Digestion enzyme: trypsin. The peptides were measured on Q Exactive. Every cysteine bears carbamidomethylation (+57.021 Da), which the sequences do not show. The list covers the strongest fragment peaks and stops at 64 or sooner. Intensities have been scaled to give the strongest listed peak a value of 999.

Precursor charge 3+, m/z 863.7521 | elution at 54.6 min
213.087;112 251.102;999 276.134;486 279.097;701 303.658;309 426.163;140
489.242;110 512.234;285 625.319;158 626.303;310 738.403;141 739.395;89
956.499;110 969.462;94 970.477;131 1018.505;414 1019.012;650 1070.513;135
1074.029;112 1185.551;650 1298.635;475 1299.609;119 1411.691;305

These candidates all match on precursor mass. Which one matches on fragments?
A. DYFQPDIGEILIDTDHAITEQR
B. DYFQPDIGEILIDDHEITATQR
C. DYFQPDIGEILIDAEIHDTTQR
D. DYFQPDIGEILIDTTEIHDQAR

Answer: D
Matched ions (b and y): 8 for A, 7 for B, 7 for C and 11 for D.

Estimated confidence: 99%
Peak labels: 213.09 PD internal; 251.10 a2; 276.13 FQ internal; 279.10 b2; 426.16 b3; 489.24 y4; 512.23 PDIGE internal; 625.32 PDIGEI internal; 626.30 y5; 739.40 y6; 969.46 y8; 1018.51 y18^2; 1019.01 y18^2 isotope; 1070.51 y9; 1074.03 y19-NH3^2; 1185.55 y10; 1298.64 y11; 1411.69 y12